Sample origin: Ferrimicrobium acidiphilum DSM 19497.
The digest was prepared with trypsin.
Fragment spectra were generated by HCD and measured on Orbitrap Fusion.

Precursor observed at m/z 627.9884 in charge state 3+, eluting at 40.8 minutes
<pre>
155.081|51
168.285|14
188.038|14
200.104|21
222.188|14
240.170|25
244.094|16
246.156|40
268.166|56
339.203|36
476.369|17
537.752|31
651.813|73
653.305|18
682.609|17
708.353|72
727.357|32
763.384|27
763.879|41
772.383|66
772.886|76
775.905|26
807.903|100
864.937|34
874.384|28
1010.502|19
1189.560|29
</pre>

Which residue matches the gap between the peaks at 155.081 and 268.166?
They sit 113.085 apart, and that matches leucine or isoleucine (L/I) (residue mass 113.084).

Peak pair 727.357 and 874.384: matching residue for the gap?
Delta = 147.027; match: methionine (M) with oxidation (residue mass 147.035).

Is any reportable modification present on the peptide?
Yes. Present: oxidation on M11.

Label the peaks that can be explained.
246.156 is y2 +AR; 727.357 is y6; 874.384 is y7 +M[Oxidation]; 537.752 is y9(2+) +SL; 651.813 is y11(2+) +LD; 708.353 is y12(2+) +I; 772.383 is y13(2+) +Q; 807.903 is y14(2+) +A; 155.081 is b2 +GP; 268.166 is b3 +L; 339.203 is b4 +A; 1010.502 is y9-CH4SO; 763.384 is y13-H2O(2+); 763.879 is y13-NH3(2+); 775.905 is y14-CH4SO(2+); 240.170 is a3; 200.104 is AQ internal; 772.886 is y13(2+) M+1

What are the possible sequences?
GPLAQILDSLM[Oxidation]TQHDAR - secure